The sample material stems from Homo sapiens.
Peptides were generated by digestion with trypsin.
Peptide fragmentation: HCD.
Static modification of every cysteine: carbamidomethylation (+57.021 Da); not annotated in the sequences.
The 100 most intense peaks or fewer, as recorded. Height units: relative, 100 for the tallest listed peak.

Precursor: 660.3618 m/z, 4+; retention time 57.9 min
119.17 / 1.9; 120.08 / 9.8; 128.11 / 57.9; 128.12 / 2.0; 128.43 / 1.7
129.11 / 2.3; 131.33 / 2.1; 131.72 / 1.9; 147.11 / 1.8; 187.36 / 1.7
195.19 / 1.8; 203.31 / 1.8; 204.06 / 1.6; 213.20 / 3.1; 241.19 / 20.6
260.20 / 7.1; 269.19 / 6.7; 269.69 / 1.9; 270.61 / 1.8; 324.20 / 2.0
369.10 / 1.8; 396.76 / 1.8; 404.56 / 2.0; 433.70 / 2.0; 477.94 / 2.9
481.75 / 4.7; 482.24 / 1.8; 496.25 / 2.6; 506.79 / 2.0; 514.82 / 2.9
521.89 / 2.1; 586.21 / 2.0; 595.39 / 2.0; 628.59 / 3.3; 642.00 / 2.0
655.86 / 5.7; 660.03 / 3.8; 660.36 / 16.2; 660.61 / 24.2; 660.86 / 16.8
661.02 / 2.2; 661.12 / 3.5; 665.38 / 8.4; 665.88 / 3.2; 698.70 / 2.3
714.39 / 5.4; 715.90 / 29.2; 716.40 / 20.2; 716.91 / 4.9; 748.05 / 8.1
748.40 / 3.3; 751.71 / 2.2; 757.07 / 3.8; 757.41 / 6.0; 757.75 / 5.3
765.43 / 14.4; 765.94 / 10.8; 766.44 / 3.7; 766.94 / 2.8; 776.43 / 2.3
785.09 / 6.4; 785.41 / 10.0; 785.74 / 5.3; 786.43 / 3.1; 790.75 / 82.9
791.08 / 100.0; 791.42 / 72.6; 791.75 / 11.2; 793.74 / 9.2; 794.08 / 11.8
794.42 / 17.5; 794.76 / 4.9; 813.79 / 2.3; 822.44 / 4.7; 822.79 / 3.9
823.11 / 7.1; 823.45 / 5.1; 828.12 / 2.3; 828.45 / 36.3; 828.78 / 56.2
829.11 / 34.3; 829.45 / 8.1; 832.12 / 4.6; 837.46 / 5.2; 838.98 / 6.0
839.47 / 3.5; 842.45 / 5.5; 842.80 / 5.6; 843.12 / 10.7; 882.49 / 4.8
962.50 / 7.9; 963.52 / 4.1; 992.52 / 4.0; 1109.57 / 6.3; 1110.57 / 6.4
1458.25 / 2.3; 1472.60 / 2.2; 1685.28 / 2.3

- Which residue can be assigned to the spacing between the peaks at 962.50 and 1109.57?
  Peak-to-peak difference 147.07; matches phenylalanine (F), residue mass 147.07.

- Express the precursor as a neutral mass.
  Evaluating 4 × (m/z − 1.00728) gives 2637.418 Da.

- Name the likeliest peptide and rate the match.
  (ac)-ILTERGYSFVTTAEREIVRDIK - 99%

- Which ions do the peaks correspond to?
  147.11  y1
260.20  y2
514.82  y8++
665.38  y11++
715.90  y12++
765.43  y13++
838.98  y14++
882.49  y15++
992.52  y17++
757.07  y19+++
790.75  y20+++
828.45  y21+++
269.19  b2
962.50  b8
481.75  b8++
1109.57  b9
793.74  b20+++
128.11  a1
241.19  a2
655.86  precursor-H2O++++
660.36  precursor++++
120.08  imm. F
129.11  a1 isotope
660.61  precursor++++ isotope
660.86  precursor++++ 2nd isotope
665.88  y11++ isotope
716.40  y12++ isotope
757.41  y19+++ isotope
757.75  y19+++ 2nd isotope
765.94  y13++ isotope
766.44  y13++ 2nd isotope
766.94  y13++ 3rd isotope
791.08  y20+++ isotope
791.42  y20+++ 2nd isotope
794.08  b20+++ isotope
794.42  b20+++ 2nd isotope
794.76  b20+++ 3rd isotope
828.78  y21+++ isotope
829.11  y21+++ 2nd isotope
829.45  y21+++ 3rd isotope
1110.57  b9 isotope

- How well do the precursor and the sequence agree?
  We calculate m/z 660.3604, so the error is +2.1 ppm.

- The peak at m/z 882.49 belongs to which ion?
  m/z 882.49 is identified as y15++, representing the last 15 residues (SFVTTAEREIVRDIK), charge 2+.